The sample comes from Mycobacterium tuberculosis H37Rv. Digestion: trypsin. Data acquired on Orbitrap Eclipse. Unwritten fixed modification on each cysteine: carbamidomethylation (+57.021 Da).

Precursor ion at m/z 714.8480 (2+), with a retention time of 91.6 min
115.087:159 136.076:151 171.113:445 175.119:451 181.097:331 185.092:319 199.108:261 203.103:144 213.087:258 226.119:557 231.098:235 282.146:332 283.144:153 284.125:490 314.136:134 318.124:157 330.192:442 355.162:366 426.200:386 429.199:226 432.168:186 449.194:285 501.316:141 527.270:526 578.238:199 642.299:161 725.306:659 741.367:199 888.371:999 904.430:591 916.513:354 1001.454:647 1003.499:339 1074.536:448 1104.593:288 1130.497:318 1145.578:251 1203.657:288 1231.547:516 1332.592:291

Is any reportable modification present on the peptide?
Nope.

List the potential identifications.
DPAAAVYVDAGHSR, probability 99%

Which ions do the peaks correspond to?
imm Y: 136.08
y1: 175.12
a2: 185.09
b2: 213.09
b3: 284.13
b4: 355.16
b5: 426.20
y5: 527.27
y6: 642.30
y7: 741.37
y8: 904.43
y9: 1003.50
y10: 1074.54
y11: 1145.58

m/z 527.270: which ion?
That's y5 at m/z 527.270, in other words the last 5 residues (AGHSR), charge 1+.

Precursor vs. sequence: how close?
Theoretical m/z = 714.8469, thus error = +1.5 ppm.

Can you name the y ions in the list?
y1, y5, y6, y7, y8, y9, y10 and y11.

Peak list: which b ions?
b2, b3, b4 and b5.